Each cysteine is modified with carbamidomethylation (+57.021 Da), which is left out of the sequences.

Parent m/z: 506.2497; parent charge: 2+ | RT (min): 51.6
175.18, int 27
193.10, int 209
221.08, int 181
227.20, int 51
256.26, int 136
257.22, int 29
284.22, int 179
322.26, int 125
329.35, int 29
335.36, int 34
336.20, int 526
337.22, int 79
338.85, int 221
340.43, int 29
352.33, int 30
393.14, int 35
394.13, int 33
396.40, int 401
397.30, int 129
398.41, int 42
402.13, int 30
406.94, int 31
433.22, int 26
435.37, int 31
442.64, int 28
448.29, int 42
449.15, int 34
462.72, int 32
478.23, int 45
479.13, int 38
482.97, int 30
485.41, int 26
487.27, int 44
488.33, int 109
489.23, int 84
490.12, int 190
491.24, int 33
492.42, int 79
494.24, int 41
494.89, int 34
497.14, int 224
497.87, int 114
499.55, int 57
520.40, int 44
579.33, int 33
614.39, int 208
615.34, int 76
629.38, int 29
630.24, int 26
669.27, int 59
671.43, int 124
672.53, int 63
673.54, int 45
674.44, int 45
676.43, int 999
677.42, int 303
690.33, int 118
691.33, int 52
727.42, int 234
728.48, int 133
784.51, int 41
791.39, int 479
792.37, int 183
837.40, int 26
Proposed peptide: GYDPSGLFR - near certain, 99%
Mods: none; Chemical formula: C46H66N12O14; Theoretical neutral mass: 1010.4821 Da; Protein's organism: Rattus norvegicus; Observed mass: 1010.485 Da
Identified fragments: 175.18 is y1, 193.10 is a2, 221.08 is b2, 322.26 is y2, 336.20 is b3, 338.85 is y6^2+, 396.40 is y7^2+, 433.22 is b4, 435.37 is y3, 492.42 is y4, 497.14 is precursor-H2O^2+, 579.33 is y5, 676.43 is y6, 677.42 is y6 isotope, 690.33 is b7, 691.33 is b7 isotope, 791.39 is y7, 792.37 is y7 isotope, 837.40 is b8

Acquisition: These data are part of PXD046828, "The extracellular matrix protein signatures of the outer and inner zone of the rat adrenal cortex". Organism(s): Rattus norvegicus. The protease here was trypsin. The mass spectrometer used was LTQ Orbitrap Velos, with CID as the fragmentation method. Low-resolution MS/MS; allow 0.5 m/z on fragment masses.